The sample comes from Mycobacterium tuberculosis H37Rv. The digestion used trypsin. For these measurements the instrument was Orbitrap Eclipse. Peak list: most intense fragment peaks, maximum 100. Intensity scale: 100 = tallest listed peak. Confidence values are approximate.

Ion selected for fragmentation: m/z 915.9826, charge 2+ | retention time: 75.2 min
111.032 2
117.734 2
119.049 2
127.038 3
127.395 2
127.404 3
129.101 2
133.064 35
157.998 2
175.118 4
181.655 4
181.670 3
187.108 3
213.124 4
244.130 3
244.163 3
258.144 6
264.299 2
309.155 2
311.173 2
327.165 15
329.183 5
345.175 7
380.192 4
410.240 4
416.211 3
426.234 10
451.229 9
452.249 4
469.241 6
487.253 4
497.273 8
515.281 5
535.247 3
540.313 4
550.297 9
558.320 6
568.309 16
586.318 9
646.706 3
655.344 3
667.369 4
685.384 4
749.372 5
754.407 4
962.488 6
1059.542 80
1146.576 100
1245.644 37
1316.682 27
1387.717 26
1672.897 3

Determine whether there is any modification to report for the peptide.
None.

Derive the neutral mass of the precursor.
With 1.00728 as the proton mass, (m/z − 1.00728) × 2 = 1829.951 Da.

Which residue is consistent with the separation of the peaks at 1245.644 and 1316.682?
The interval measures 71.038 and matches alanine (A), residue mass 71.037.

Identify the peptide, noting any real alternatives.
TGVSVAAVSPGGVTLSSGER (0.99)

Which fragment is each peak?
y1: 175.118
y5: 535.247
y7: 749.372
y10: 962.488
y11: 1059.542
y12: 1146.576
y13: 1245.644
y14: 1316.682
y15: 1387.717
y18: 1672.897
b3: 258.144
b4: 345.175
b6: 515.281
b7: 586.318
b8: 685.384
b4-H2O: 327.165
b5-H2O: 426.234
b6-H2O: 497.273
b7-H2O: 568.309
b8-H2O: 667.369
b9-H2O: 754.407
a7: 558.320
internal VS: 187.108
internal GVS: 244.130
internal PGGV: 311.173
internal SVAA: 329.183

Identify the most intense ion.
That peak, m/z 1146.576, is y12: the last 12 residues (SPGGVTLSSGER), charge 1+.